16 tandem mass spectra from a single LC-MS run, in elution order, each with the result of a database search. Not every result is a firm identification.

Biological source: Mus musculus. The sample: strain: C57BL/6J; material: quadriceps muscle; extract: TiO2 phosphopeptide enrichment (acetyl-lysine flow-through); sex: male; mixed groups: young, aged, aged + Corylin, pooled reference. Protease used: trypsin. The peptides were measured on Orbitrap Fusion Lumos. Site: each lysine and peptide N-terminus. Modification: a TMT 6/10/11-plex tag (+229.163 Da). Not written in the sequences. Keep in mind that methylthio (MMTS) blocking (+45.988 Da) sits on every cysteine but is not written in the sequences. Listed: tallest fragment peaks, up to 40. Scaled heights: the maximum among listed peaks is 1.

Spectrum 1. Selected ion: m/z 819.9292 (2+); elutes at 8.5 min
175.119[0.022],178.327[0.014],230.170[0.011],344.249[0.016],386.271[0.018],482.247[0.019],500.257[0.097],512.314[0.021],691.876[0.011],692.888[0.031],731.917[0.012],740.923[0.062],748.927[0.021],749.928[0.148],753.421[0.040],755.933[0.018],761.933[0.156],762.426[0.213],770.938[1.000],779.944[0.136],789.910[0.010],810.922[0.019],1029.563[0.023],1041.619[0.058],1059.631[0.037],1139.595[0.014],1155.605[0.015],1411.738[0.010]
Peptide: RGS[Phospho]GKDSHTR, probability 0.90
Modified residues: phosphorylation on S3 | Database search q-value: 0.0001 | Protein: Myelin basic protein (Mbp, P04370) | Residues whose order the peaks leave open: G2-S3, G4-D6, S7-T9
Fragment matches:
- y1 +R, 175.119
- y4 +SHT, 500.257
- y7 +GKD, 1029.563
- b1 +R, 386.271
- b6, 1139.595
- y4-H2O, 482.247
- y9-H3PO4, 1155.605
- b3-H3PO4, 512.314
- b6-H3PO4, 1041.619
- prec-H3PO4++, 770.938
- prec-H2O++, 810.922
- tag ion, 230.170

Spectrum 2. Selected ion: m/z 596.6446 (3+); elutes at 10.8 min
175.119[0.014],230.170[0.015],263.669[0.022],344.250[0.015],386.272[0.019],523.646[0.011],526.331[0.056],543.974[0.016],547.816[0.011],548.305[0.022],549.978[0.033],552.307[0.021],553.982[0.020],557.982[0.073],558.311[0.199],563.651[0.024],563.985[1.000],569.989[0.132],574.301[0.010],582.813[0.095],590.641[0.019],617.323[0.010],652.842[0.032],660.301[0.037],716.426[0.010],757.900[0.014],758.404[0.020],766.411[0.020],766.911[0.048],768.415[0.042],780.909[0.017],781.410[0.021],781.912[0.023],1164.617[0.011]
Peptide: RASCSSSTGGSKR, probability 0.90
Modified residues: only the fixed ones | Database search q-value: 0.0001 | Protein: Glycogen [starch] synthase, muscle (Gys1, Q9Z1E4) | Residues whose order the peaks leave open: A2-C4, S5-K12
Fragment matches:
- y1 +R, 175.119
- y9++, 548.305
- b1 +R, 386.272
- y5-NH3, 716.426
- b3-H2O, 526.331
- b3-H2O++, 263.669
- prec-H2O+++, 590.641
- tag ion, 230.170

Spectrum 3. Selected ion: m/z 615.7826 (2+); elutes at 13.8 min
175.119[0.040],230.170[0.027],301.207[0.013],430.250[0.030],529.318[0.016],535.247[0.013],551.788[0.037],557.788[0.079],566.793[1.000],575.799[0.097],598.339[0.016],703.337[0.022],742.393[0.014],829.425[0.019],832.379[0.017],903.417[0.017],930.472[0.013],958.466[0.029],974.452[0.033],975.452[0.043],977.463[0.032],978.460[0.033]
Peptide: AEVS[Phospho]SGSER, probability 0.95
Modified residues: phosphorylation on S4 | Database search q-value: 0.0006 | Protein: Adenylate kinase isoenzyme 1 (Ak1, Q9R0Y5) | Residues whose order the peaks leave open: S5-E8
Fragment matches:
- y1 +R, 175.119
- y5, 535.247
- b1 +A, 301.207
- b2 +E, 430.250
- b3 +V, 529.318
- y7-H3PO4, 703.337
- y8-H3PO4, 832.379
- b4-H3PO4, 598.339
- b6-H3PO4, 742.393
- b7-H3PO4, 829.425
- b8-H3PO4, 958.466
- prec-H3PO4++, 566.793
- tag ion, 230.170

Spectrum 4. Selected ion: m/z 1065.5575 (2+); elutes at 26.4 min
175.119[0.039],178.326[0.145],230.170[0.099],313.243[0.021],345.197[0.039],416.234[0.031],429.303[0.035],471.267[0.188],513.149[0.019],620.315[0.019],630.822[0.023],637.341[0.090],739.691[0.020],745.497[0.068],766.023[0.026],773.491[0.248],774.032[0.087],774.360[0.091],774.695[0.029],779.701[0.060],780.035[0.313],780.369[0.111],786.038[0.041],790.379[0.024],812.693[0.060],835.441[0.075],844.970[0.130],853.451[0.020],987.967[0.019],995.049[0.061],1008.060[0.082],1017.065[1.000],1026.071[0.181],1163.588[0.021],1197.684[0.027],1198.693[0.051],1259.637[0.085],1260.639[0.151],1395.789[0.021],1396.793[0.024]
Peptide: DAKPPTEPTPS[Phospho]PQAR, probability 0.98
Modified residues: phosphorylation on S11 | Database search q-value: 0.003 | Protein: P2Y purinoceptor 2 (P2ry2, P35383) | Residues whose order the peaks leave open: P4-E7, P8-T9, P10-S11, P12-A14
Fragment matches:
- y1 +R, 175.119
- y4 +PQA, 471.267
- b1 +D, 345.197
- b2 +A, 416.234
- b3 +K, 773.491
- b7, 1197.684
- b9 +PT, 1395.789
- y6-H3PO4, 637.341
- y8-H3PO4, 835.441
- y12-H3PO4, 1259.637
- a3, 745.497
- tag ion, 230.170
- b9 isotope, 1396.793

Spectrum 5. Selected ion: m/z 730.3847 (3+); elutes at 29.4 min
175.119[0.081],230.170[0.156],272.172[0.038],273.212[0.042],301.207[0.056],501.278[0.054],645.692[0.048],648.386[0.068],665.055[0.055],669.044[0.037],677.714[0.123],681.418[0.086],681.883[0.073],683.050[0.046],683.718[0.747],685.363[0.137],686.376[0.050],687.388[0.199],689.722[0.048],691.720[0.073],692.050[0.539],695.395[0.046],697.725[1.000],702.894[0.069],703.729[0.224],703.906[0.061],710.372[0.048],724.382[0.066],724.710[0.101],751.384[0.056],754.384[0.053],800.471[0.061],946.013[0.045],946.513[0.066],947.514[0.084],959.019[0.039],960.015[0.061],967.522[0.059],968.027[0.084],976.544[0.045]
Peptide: AASVELPQRRS[Phospho]PSPGATR, probability 0.90
Modified residues: phosphorylation on S11 | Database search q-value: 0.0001 | Protein: Striated muscle-specific serine/threonine-protein kinase (Speg, Q62407) | Residues whose order the peaks leave open: A2-E5, P7-S11, P12-S13, P14-T17
Fragment matches:
- y1 +R, 175.119
- y5, 501.278
- y7 +PS, 685.363
- b1 +A, 301.207
- b5, 687.388
- b6 +L, 800.471
- y8-H3PO4, 754.384
- y13-H3PO4++, 702.894
- b11-H3PO4++, 703.906
- a1, 273.212
- prec-H3PO4+++, 697.725
- prec-H2O+++, 724.382
- prec-NH3+++, 724.710
- tag ion, 230.170

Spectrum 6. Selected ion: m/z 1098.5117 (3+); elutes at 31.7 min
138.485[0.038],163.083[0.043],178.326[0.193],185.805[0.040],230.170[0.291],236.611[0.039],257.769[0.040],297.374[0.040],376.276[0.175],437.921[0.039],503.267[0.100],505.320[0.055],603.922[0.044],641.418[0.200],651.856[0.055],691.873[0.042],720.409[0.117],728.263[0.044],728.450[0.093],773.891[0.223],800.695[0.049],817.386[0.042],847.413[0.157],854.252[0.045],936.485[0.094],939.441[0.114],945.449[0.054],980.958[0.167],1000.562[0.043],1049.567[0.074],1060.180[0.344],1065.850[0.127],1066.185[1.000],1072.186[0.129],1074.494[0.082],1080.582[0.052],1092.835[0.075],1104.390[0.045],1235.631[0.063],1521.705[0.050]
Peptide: SGENEAQKEDSEDT[Phospho]GELSESQEK, probability 0.90; or SGENEAQKEDS[Phospho]EDTGELSESQEK, probability 0.10
The doubt is over which residue is modified.
Modified residues: phosphorylation on T14 | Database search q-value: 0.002 | Protein: SH3 domain-binding glutamic acid-rich protein (Sh3bgr, Q9WUZ7) | Residues whose order the peaks leave open: S1-E3, N4-A6, E9-D10, S11-D13, G15-E16, S18-E19, S20-Q21
Fragment matches (best match):
- y1 +K, 376.276
- y2 +E, 505.320
- y4 +SQ, 720.409
- y6 +SE, 936.485
- y7 +L, 1049.567
- y9 +GE, 1235.631
- b3 +SGE, 503.267
- b6 +NEA, 817.386
- b7 +Q, 945.449
- b8++ +K, 651.856
- b10++ +ED, 773.891
- b13++ +SED, 939.441
- b14-H3PO4++, 980.958
- prec-H3PO4+++, 1065.850
- prec-NH3+++, 1092.835
- tag ion, 230.170

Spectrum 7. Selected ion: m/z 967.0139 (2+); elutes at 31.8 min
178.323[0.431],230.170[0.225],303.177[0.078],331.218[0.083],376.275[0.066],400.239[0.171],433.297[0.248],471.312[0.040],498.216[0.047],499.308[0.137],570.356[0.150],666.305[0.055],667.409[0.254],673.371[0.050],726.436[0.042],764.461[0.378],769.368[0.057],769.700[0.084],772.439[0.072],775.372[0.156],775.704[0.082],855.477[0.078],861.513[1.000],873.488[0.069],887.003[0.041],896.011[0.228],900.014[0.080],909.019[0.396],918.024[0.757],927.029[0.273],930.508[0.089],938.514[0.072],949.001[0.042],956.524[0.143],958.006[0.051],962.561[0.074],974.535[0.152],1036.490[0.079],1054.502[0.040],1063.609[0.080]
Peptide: TS[Phospho]VSSVTTPPPHGK, probability 0.98
Modified residues: phosphorylation on S2 | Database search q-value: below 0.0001 | Residues whose order the peaks leave open: V3-V6
Fragment matches:
- y1 +K, 376.275
- y2 +G, 433.297
- y3 +H, 570.356
- y4 +P, 667.409
- y5 +P, 764.461
- y6 +P, 861.513
- y7 +T, 962.561
- y8 +T, 1063.609
- b1 +T, 331.218
- b2 +S[Phospho], 498.216
- b2-H3PO4, 400.239
- b3-H3PO4, 499.308
- b4-H2O, 666.305
- b5-H3PO4, 673.371
- b6-H3PO4, 772.439
- b7-H3PO4, 873.488
- b8-H3PO4, 974.535
- b8-H2O, 1054.502
- prec-H3PO4++, 918.024
- prec-H2O++, 958.006
- tag ion, 230.170

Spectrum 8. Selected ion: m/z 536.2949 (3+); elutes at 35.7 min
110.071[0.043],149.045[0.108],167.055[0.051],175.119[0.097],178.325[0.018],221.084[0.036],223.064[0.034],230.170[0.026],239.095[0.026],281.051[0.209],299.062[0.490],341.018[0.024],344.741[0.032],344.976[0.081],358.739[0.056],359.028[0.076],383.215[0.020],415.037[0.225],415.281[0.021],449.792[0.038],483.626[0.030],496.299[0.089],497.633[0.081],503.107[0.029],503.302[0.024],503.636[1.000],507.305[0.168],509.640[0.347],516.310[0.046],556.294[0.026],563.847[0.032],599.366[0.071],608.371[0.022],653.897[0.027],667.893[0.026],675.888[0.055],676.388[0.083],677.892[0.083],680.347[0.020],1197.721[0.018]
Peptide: KELS[Phospho]DIAHR, probability 0.99
Modified residues: phosphorylation on S4 | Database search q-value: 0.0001 | Residues whose order the peaks leave open: K1-E2, S4-D5, A7-H8
Fragment matches:
- y1 +R, 175.119
- y3 +AH, 383.215
- y4 +I, 496.299
- b2++ +KE, 358.739
- b3++ +L, 415.281
- b5++ +S[Phospho]D, 556.294
- y6-H3PO4, 680.347
- b4-H3PO4++, 449.792
- b5-H3PO4++, 507.305
- b6-H3PO4++, 563.847
- b7-H3PO4, 1197.721
- b7-H3PO4++, 599.366
- b8-H3PO4++, 667.893
- prec-H3PO4+++, 503.636
- imm. H, 110.071
- tag ion, 230.170

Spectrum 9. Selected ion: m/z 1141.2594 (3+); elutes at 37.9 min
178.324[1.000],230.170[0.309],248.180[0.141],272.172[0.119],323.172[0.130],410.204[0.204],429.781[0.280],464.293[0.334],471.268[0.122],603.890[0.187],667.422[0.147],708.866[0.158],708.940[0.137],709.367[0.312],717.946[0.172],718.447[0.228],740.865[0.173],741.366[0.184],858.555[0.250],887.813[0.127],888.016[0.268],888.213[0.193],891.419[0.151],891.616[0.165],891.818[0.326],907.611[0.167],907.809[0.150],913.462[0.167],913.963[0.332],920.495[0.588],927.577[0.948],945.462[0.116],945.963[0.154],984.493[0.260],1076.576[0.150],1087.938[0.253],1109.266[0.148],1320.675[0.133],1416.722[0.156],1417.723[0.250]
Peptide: RKDS[Phospho]PPLVTPPQSPPSSQPPAM[Oxidation]TQAPR, probability 0.90
Modified residues: phosphorylation on S4 and oxidation on M22 | Protein: Smoothelin-like protein 2 (Smtnl2, Q8CI12) | Residues whose order the peaks leave open: R1-D3, S4-T9, P10-S13, P14-Q18, P19-T23, Q24-A25, P26-R27
Fragment matches:
- y2 +PR, 272.172
- y4 +QA, 471.268
- y9, 984.493
- y14++, 740.865
- y18++, 945.462
- b3 +RKD, 858.555
- b3++, 429.781
- y9-CH4SO, 920.495
- y14-CH4SO++, 708.866
- y18-CH4SO++, 913.462
- b4-H3PO4, 927.577
- b4-H3PO4++, 464.293
- b8-H3PO4++, 667.422
- b9-H3PO4++, 717.946
- b22-H2O++, 1416.722
- internal-PPQ, 323.172
- internal-PPQS, 410.204
- tag ion, 230.170
- b9-H3PO4++ isotope, 718.447
- y14++ isotope, 741.366
- y18-CH4SO++ isotope, 913.963
- y18++ isotope, 945.963

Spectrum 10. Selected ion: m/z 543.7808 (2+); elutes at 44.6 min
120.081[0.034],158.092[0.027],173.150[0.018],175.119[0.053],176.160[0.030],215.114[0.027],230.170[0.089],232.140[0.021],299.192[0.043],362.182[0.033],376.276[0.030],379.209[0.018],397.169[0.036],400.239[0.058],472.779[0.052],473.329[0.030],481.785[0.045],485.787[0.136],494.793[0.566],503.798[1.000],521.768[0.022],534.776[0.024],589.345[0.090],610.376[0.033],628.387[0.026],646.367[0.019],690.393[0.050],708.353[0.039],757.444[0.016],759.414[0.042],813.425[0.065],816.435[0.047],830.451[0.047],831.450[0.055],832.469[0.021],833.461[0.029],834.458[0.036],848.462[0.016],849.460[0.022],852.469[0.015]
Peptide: S[Phospho]TPLFGR, probability 0.99
Modified residues: phosphorylation on S1 | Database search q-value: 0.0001 | Protein: Striated muscle-specific serine/threonine-protein kinase (Speg, Q62407) | Residues whose order the peaks leave open: P3-L4
Fragment matches:
- y1 +R, 175.119
- y2 +G, 232.140
- y3 +F, 379.209
- y5 +PL, 589.345
- y6 +T, 690.393
- b1 +S[Phospho], 397.169
- b4 +TPL, 708.353
- y1-NH3, 158.092
- y2-NH3, 215.114
- y3-NH3, 362.182
- b2-H3PO4, 400.239
- b4-H3PO4, 610.376
- b5-H3PO4, 757.444
- prec-H3PO4++, 494.793
- prec-H2O++, 534.776
- imm. F, 120.081
- tag ion, 230.170

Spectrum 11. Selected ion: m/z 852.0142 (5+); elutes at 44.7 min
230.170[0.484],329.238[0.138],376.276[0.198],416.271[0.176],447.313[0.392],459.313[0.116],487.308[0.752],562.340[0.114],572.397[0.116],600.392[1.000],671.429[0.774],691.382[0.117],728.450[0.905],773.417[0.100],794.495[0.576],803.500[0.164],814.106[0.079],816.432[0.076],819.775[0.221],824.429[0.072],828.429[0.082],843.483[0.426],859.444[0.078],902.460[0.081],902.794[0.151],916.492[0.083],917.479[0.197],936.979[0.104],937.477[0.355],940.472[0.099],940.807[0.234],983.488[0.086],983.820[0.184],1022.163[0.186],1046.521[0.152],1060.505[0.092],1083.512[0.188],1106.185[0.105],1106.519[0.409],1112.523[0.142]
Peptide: VSALAGPS[Phospho]SDDENEEESKPEKEDEPQEDAK, probability 0.35; or VSALAGPSS[Phospho]DDENEEESKPEKEDEPQEDAK, probability 0.30; or VSALAGPSSDDENEEES[Phospho]KPEKEDEPQEDAK, probability 0.20
The doubt is over which residue is modified.
Protein: E3 ubiquitin-protein ligase HECTD1 (Hectd1, Q69ZR2)
Fragment matches (best match):
- y1 +K, 376.276
- y2 +A, 447.313
- y3 +D, 562.340
- y4 +E, 691.382
- y6 +PQ, 916.492
- y12++, 936.979
- b1 +V, 329.238
- b2 +S, 416.271
- b3 +A, 487.308
- b4 +L, 600.392
- b5 +A, 671.429
- b6 +G, 728.450
- a3, 459.313
- a4, 572.397
- internal-PEKED, 828.429
- tag ion, 230.170

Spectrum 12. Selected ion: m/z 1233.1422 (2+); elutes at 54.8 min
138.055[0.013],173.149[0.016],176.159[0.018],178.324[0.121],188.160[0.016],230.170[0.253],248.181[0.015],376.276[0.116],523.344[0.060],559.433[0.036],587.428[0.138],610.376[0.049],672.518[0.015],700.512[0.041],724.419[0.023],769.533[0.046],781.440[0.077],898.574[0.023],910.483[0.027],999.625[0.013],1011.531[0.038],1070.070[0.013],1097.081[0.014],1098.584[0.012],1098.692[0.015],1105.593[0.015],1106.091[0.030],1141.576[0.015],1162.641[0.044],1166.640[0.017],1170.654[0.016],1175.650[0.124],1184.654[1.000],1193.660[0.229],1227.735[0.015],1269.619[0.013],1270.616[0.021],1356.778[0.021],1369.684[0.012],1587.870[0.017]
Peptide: KLS[Phospho]ETVEETEGNSFK, probability 0.85; or KLSET[Phospho]VEETEGNSFK, probability 0.10
The doubt is over which residue is modified.
Modified residues: phosphorylation on S3 | Protein: Titin (Ttn, A2ASS6) | Residues whose order the peaks leave open: S3-V6
Fragment matches (best match):
- y1 +K, 376.276
- y2 +F, 523.344
- y3 +S, 610.376
- y4 +N, 724.419
- y5 +G, 781.440
- y6 +E, 910.483
- y7 +T, 1011.531
- y9 +EE, 1269.619
- b1 +K, 587.428
- b2 +L, 700.512
- b3-H3PO4, 769.533
- b4-H3PO4, 898.574
- b5-H3PO4, 999.625
- b6-H3PO4, 1098.692
- b7-H3PO4, 1227.735
- b8-H3PO4, 1356.778
- a1, 559.433
- a2, 672.518
- tag ion, 230.170
- y9 isotope, 1270.616

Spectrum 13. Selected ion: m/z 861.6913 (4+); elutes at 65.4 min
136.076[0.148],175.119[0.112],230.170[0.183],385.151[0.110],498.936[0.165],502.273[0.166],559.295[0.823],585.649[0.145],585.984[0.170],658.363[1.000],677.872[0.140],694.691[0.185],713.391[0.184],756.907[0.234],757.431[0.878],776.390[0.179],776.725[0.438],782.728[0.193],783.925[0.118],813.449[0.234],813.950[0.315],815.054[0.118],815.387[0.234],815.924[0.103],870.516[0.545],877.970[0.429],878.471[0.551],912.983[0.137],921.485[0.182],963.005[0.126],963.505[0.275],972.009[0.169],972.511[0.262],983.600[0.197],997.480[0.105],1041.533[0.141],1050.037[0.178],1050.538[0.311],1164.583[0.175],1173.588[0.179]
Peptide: EHGESLDKASIESTSSY[Phospho]TLLVVGNVNR, probability 0.55; or EHGESLDKASIESTSS[Phospho]YTLLVVGNVNR, probability 0.20; or EHGESLDKASIESTS[Phospho]SYTLLVVGNVNR, probability 0.15
The doubt is over which residue is modified.
Protein: Titin (Ttn, A2ASS6)
Fragment matches (best match):
- y1 +R, 175.119
- y4 +NVN, 502.273
- y5 +G, 559.295
- y6 +V, 658.363
- y7 +V, 757.431
- y8 +L, 870.516
- y9 +L, 983.600
- b7, 997.480
- b8++ +K, 677.872
- b9++ +A, 713.391
- b10++ +S, 756.907
- b11++ +I, 813.449
- b12++ +E, 877.970
- b12+++, 585.649
- b13++ +S, 921.485
- b14++ +T, 972.009
- b14-H2O++, 963.005
- b14-NH3++, 963.505
- b16-H2O++, 1050.037
- b16-NH3++, 1050.538
- imm. Y, 136.076
- tag ion, 230.170
- b12+++ isotope, 585.984
- b11++ isotope, 813.950
- b12++ isotope, 878.471
- b14++ isotope, 972.511

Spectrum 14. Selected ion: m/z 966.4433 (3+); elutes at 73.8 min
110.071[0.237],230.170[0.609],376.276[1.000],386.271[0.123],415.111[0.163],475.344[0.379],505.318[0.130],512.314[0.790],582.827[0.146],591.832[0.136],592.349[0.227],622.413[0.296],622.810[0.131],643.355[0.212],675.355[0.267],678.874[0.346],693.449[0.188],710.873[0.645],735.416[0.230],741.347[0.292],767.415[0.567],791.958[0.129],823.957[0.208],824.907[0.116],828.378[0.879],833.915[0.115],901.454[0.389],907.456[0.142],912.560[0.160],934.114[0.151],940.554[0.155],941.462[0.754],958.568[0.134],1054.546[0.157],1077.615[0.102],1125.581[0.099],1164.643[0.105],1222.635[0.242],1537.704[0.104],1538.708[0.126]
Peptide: RGSPAFLHS[Phospho]PS[Phospho]CPAIISCSEK, probability 0.65; or RGS[Phospho]PAFLHSPS[Phospho]CPAIISCSEK, probability 0.20; or RGS[Phospho]PAFLHS[Phospho]PSCPAIISCSEK, probability 0.15
The doubt is over which residue is modified.
Protein: Myosin light chain kinase 2, skeletal/cardiac muscle (Mylk2, Q8VCR8)
Fragment matches (best match):
- y1 +K, 376.276
- y2 +E, 505.318
- y3 +S, 592.349
- y4 +C, 741.347
- y5 +S, 828.378
- y6 +I, 941.462
- y7 +I, 1054.546
- y8 +A, 1125.581
- y9 +P, 1222.635
- b1 +R, 386.271
- b7, 958.568
- y12-H3PO4, 1537.704
- b3-H2O, 512.314
- b7-H2O, 940.554
- b8-H2O, 1077.615
- b9-H3PO4, 1164.643
- b9-H3PO4++, 582.827
- b9-H2O++, 622.810
- imm. H, 110.071
- tag ion, 230.170
- y12-H3PO4 isotope, 1538.708

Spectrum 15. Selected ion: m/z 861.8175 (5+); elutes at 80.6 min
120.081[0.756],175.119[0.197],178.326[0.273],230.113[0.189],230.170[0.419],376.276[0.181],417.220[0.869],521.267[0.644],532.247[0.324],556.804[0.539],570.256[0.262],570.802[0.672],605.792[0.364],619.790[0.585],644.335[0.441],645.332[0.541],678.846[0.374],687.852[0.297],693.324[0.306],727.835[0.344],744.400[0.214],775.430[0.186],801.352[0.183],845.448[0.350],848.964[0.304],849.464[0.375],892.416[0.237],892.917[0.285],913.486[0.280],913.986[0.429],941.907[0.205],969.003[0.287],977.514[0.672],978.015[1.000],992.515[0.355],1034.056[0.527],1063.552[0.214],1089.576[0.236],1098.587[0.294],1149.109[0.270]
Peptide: RAGAEGS[Phospho]SNVFSM[Oxidation]FDQTQIQEFKEAFTVIDQNR, probability 0.65; or RAGAEGSS[Phospho]NVFSM[Oxidation]FDQTQIQEFKEAFTVIDQNR, probability 0.35
The doubt is over which residue is modified.
Protein: Myosin regulatory light chain 11 (Myl11, P97457)
Fragment matches (best match):
- y1 +R, 175.119
- y3 +QN, 417.220
- y4 +D, 532.247
- y5 +I, 645.332
- y6 +V, 744.400
- y7 +T, 845.448
- y8 +F, 992.515
- y9 +A, 1063.552
- y11++ +KE, 775.430
- y12++ +F, 848.964
- y13++ +E, 913.486
- y14++ +Q, 977.514
- y15++ +I, 1034.056
- b9++, 570.256
- b10++ +V, 619.790
- b11++ +F, 693.324
- y14-NH3++, 969.003
- y16-NH3++, 1089.576
- b9-H3PO4++, 521.267
- b10-H3PO4++, 570.802
- b11-H3PO4++, 644.335
- b12-H3PO4++, 687.852
- b12-H2O++, 727.835
- b13-H2O++, 801.352
- b15-H3PO4++, 892.416
- internal-QT, 230.113
- imm. F, 120.081
- tag ion, 230.170
- y12++ isotope, 849.464
- b15-H3PO4++ isotope, 892.917
- y13++ isotope, 913.986
- y14++ isotope, 978.015

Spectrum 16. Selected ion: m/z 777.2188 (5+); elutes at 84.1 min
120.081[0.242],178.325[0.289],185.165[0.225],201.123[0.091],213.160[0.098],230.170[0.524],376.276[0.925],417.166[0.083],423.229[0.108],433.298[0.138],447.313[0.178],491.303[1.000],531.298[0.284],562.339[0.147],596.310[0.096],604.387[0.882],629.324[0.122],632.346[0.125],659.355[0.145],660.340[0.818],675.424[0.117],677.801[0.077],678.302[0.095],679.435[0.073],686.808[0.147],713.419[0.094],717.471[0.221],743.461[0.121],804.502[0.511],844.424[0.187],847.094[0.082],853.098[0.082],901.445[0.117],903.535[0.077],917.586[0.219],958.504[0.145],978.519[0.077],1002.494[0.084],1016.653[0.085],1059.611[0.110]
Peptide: ATEEPSGTGS[Phospho]DELIKSDQVNGVLVLSLLDK, probability 0.85
Modified residues: phosphorylation on S10 | Protein: Caveolae-associated protein 1 (Cavin1, O54724) | Residues whose order the peaks leave open: A1-E3, P5-S6, G9-L23
Fragment matches:
- y1 +K, 376.276
- y2 +D, 491.303
- y3 +L, 604.387
- y4 +L, 717.471
- y5 +S, 804.502
- y6 +L, 917.586
- y7 +V, 1016.653
- b3 +ATE, 531.298
- b4 +E, 660.340
- b6 +PS, 844.424
- b7 +G, 901.445
- b8 +T, 1002.494
- b15-H3PO4++, 978.519
- a4, 632.346
- internal-VL-CO, 185.165
- internal-LS, 201.123
- internal-VL, 213.160
- tag ion, 230.170